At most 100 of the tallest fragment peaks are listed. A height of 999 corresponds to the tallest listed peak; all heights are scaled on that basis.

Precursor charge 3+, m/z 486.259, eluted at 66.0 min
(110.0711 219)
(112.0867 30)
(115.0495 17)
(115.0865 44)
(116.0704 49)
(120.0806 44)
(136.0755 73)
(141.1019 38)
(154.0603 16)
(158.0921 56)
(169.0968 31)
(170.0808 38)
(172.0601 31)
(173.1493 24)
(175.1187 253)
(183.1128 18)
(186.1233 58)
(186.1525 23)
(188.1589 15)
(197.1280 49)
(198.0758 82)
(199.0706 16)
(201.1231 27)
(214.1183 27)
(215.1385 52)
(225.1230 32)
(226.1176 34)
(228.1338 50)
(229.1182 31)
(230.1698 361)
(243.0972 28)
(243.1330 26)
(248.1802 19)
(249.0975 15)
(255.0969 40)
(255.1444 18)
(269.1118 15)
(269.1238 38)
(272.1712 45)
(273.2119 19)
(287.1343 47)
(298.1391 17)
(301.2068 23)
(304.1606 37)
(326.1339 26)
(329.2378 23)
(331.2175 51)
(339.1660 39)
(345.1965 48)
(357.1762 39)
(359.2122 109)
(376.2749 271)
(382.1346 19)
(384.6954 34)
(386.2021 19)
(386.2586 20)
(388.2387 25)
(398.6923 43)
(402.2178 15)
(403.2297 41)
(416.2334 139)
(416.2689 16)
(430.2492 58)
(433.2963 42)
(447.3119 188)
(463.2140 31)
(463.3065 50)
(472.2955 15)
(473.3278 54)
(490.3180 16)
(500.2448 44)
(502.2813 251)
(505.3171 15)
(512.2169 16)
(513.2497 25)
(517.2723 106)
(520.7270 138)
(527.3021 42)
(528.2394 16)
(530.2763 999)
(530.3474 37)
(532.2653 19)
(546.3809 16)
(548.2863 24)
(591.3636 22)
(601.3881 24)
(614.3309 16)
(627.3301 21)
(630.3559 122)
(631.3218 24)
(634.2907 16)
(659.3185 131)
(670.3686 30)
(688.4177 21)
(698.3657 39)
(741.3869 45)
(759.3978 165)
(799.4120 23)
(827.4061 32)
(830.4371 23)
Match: [+229.1629]-EGNPAEINVER (0.99)
Modified residues: a TMT 6/10/11-plex tag on the N-terminus; Intensity explained: 58%; Backbone bonds with an ion: 10 of 10; Source protein: Serrate RNA effector molecule homolog (SRRT, Q9BXP5); Location: 591-601; Species: Homo sapiens; Neutral mass: 1455.755 Da; Order not shown by the fragments: none
Peak annotations: 175.1187 is y1+ | 304.1606 is y2+ | 403.2297 is y3+ | 517.2723 is y4+ | 630.3559 is y5+ | 759.3978 is y6+ | 830.4371 is y7+ | 359.2122 is b1+ | 416.2334 is b2+ | 530.2763 is b3+ | 627.3301 is b4+ | 698.3657 is b5+ | 827.4061 is b6+ | 158.0921 is y1-NH3+ | 287.1343 is y2-NH3+ | 386.2021 is y3-NH3+ | 500.2448 is y4-NH3+ | 741.3869 is y6-H2O+ | 513.2497 is b3-NH3+ | 331.2175 is a1+ | 388.2387 is a2+ | 502.2813 is a3+ | 670.3686 is a5+ | 799.4120 is a6+ | 141.1019 is int PA-CO | 169.0968 is int PA | 186.1233 is int NV-CO | 201.1231 is int VE-CO | 214.1183 is int NV | 215.1385 is int EI-CO | 225.1230 is int EI-H2O | 228.1338 is int IN | 229.1182 is int VE | 243.1330 is int EI | 269.1238 is int GNP | 298.1391 is int PAE | 339.1660 is int EIN-H2O | 357.1762 is int EIN | 112.0867 is R-NH3 immonium | 230.1698 is intact tag

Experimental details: The sample is from Homo sapiens. Conditions of this sample: strain: KKU-055; material: biliary tract cancer cells; extract: whole proteome. Protease: trypsin. The mass spectrometer was Q Exactive.